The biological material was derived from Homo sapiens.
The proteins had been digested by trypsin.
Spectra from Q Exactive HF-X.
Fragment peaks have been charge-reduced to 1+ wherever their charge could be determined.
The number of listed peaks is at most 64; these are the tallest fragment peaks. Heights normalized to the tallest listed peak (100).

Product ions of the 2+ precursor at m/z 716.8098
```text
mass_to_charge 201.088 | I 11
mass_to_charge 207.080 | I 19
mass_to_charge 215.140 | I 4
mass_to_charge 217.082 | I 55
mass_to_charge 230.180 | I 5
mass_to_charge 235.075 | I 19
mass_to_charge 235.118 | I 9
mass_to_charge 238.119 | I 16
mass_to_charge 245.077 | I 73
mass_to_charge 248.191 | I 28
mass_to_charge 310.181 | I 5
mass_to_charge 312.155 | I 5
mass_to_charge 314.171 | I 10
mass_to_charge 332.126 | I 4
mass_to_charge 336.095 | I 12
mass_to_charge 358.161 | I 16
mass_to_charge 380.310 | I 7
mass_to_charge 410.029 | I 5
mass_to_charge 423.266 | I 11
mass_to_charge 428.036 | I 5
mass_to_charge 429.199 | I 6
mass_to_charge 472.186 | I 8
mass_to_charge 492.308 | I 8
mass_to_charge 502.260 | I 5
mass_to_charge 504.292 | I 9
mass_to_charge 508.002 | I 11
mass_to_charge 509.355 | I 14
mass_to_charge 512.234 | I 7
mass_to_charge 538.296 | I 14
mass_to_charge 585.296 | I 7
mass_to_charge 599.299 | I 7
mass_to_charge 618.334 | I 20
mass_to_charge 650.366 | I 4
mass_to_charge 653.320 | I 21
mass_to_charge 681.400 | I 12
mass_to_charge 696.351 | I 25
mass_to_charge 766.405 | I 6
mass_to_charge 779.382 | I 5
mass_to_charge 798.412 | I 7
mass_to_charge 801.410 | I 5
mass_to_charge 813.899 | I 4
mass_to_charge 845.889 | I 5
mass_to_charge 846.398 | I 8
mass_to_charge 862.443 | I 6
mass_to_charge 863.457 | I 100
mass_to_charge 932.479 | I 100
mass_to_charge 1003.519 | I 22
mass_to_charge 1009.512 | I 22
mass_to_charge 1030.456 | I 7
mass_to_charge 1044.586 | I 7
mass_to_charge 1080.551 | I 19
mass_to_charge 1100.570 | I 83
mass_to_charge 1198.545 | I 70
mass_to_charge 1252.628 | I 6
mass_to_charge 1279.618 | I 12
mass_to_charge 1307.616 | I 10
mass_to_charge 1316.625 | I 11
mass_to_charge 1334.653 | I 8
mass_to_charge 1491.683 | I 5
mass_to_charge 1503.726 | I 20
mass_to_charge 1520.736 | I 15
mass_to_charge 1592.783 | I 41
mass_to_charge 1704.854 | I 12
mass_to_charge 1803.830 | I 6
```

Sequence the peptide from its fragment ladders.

Precursor m/z 716.8098, charge 2+, neutral mass 1431.605 Da.

y-ion series, C-terminus onward, starting at 19.018 (water plus a proton):
y2 310.181: +291.163 = a gap (could be K + Y, in either order)
y3 423.266: +113.085 = L/I
y4 538.296: +115.030 = D
y5 653.320: +115.024 = D
y6 766.405: +113.085 = L/I
y7 863.457: +97.052 = P
y8 1030.456: +166.999 = S(+79.97)
y10 1198.545: +168.089 = a gap (could be A + P, in either order)
Taking the last y ion from MH+ leaves 234.07 = a gap (could be C + M, or M(+15.99) + S, in either order)

b-ion series, N-terminus onward, starting at 1.007 (a proton):
b2 235.075: +234.068 = a gap (could be C + M, or M(+15.99) + S, in either order)
b3 332.126: +97.051 = P

From b 332.126, y 1030.456 and the neutral mass: 71.04 = A

The steps fix [gap 234.068]PAS[+79.9663]PLDDL[gap 291.163], where a mass stands for residues that they leave open. Mass does not tell L from I, so L stands for either.

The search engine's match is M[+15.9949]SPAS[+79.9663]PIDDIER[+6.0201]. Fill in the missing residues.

M[+15.9949]S accounts for the 234.068 gap (calc. 234.067).
ER[+6.0201] accounts for the 291.163 gap (calc. 291.164).
The whole peptide comes to 1431.605 Da, against 1431.605 measured.

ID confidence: secure
Labelled peaks: y(2)+ at 310.181, y(3)+ at 423.266, y(4)+ at 538.296, y(5)+ at 653.320, y(6)+ at 766.405, y(7)+ at 863.457, y(8)+ at 1030.456, y(10)+ at 1198.545, b(2)+ at 235.075, b(3)+ at 332.126, y(8)-H3PO4+ at 932.479, y(9)-H3PO4+ at 1003.519, y(9)-H3PO4++ at 502.260, y(10)-H3PO4+ at 1100.570, b(5)-H3PO4+ at 472.186, a(2)+ at 207.080, internal PAS[+79.9663] at 336.095, internal DIE at 358.161